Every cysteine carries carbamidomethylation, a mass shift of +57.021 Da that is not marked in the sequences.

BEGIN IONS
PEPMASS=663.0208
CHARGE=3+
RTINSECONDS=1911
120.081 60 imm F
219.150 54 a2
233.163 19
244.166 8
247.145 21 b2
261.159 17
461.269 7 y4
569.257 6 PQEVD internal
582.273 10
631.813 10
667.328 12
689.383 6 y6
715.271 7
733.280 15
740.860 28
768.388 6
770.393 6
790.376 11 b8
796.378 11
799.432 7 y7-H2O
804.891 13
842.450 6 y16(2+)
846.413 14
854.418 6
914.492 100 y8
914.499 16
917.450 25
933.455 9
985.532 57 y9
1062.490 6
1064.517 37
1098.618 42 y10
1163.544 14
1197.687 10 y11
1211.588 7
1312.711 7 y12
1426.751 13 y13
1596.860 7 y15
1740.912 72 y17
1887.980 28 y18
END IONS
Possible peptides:
* VFGSGLNDVLAPQEVDKAK [0.99]
Modifications: none | Formula: C88H143N23O29 | Calculated monoisotopic mass: 1986.0422 Da | Precursor error: -0.8 ppm | Bond coverage: 12 of 18 | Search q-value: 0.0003 | Species: Cucumis melo | Stretches of unproven order: G5-L6, P12-Q13, E14-V15, D16-K19

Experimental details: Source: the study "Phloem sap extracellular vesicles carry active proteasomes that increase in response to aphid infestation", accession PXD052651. The sample was taken from Cucumis melo var. momordica. Sample details: material: phloem sap extracellular vesicles. Protease: trypsin. Instrument: TripleTOF 5600.